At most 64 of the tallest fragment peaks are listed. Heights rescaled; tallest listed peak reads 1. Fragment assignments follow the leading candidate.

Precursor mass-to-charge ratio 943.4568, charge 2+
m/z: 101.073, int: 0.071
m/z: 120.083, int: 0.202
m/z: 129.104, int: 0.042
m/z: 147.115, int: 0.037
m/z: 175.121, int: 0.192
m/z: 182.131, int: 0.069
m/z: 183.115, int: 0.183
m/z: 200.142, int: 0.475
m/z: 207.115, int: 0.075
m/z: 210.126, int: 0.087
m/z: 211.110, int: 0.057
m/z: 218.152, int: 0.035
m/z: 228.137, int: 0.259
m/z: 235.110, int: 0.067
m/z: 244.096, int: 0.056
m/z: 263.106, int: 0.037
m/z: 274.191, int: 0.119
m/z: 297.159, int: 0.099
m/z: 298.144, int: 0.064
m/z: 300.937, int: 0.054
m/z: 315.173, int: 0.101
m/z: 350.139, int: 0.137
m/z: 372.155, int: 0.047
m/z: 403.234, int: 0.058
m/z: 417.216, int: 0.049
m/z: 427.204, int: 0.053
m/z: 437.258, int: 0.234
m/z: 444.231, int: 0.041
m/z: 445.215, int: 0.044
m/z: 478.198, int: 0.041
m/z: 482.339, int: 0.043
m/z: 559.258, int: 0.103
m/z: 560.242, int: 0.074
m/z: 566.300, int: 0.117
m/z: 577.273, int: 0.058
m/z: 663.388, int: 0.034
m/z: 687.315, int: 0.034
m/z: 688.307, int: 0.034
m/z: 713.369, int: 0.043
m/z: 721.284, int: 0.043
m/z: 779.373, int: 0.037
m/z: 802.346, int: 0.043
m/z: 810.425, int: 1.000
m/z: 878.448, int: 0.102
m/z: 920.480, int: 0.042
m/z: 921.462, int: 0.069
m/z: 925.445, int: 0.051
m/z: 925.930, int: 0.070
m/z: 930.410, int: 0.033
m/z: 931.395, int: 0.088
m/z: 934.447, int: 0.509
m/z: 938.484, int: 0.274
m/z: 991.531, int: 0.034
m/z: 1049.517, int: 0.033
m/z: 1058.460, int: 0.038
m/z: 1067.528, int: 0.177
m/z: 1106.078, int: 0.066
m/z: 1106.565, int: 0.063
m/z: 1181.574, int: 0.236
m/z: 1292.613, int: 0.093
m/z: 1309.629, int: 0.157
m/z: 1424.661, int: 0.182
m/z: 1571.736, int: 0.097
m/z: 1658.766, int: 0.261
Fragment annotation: {"175.121": "y1 +R", "274.191": "y2 +V", "437.258": "y3 +Y", "566.300": "y4 +E", "713.369": "y5 +F", "810.425": "y6 +P", "938.484": "y7 +Q", "1067.528": "y8 +E", "1181.574": "y9 +N", "1309.629": "y10 +Q", "1424.661": "y11 +D", "1571.736": "y12 +F", "1658.766": "y13 +S", "228.137": "b2 +QV", "315.173": "b3 +S", "577.273": "b5 +FD", "920.480": "y7-H2O", "921.462": "y7-NH3", "1049.517": "y8-H2O", "1292.613": "y10-NH3", "210.126": "b2-H2O", "211.110": "b2-NH3", "297.159": "b3-H2O", "298.144": "b3-NH3", "444.231": "b4-H2O", "445.215": "b4-NH3", "559.258": "b5-H2O", "560.242": "b5-NH3", "687.315": "b6-H2O", "688.307": "b6-NH3", "802.346": "b7-NH3", "930.410": "b8-H2O", "931.395": "b8-NH3", "1058.460": "b9-H2O", "101.073": "a1", "200.142": "a2", "934.447": "parent-H2O++", "207.115": "SF-CO internal", "235.110": "SF internal", "244.096": "DQ internal", "263.106": "FD internal", "350.139": "SFD internal", "372.155": "QNE internal", "478.198": "SFDQ internal", "120.083": "immonium F"}
Interpretation: QVSFDQNEQPFEYVR
Conf.: 0.99
Modifications: none; Precursor error: +18.4 ppm; Explained intensity: 85%; Cleavages seen: 13 of 14; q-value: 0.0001; Neutral mass: 1884.899 Da; Order not shown by the fragments: Q1-V2

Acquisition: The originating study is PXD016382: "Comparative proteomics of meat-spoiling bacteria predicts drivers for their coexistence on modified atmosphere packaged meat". Peptides were produced with trypsin as the protease. MS/MS on Q Exactive HF-X, fragmentation by HCD.